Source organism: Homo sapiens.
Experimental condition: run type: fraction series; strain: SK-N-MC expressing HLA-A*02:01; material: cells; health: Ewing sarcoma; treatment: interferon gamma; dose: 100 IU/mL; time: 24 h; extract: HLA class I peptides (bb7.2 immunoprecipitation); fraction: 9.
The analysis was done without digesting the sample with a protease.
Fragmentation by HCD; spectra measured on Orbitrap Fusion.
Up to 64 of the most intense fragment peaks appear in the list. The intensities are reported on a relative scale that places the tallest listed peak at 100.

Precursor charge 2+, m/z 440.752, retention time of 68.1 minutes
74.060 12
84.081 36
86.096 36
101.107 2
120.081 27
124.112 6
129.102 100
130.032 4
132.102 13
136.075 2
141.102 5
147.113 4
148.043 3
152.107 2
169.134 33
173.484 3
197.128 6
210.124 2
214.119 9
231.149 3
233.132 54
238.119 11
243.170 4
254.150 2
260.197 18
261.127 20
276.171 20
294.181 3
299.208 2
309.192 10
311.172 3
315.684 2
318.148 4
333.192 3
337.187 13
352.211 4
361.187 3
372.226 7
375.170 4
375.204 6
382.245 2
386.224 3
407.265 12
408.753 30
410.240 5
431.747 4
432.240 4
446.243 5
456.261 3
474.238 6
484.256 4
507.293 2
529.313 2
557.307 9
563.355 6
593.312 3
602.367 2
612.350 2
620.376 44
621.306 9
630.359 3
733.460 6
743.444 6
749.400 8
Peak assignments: y1 132.102, y2 260.197, y3 407.265, y5 563.355, y6 620.376, y7 733.460, b2 261.127, b3 318.148, b4 375.170, b5 474.238, b6 621.306, b7 749.400, b7 2+ 375.204, y2-NH3 243.170, b2-CH4SO 197.128, b3-CH4SO 254.150, b4-CH4SO 311.172, b5-CH4SO 410.240, b6-CH4SO 557.307, a2 233.132, a5 446.243, a6 593.312, precursor-CH4SO 2+ 408.753, precursor-H2O 2+ 431.747, precursor-NH3 2+ 432.240, int. GGV 214.119, int. FK 276.171, int. GGVF 361.187, Imm-K-NH3 84.081, Imm-L/I 86.096, Imm-K 101.107, Imm-F 120.081
Rank 1: M[+15.9949]LGGVFKI [0.99]
Modifications: oxidation on M1; Calculated monoisotopic mass: 879.4888 Da; Bond coverage: 7 of 7; From protein: YTH domain-containing protein 1 (YTHDC1, Q96MU7); Species: Homo sapiens; Order not fixed by the main ion series: none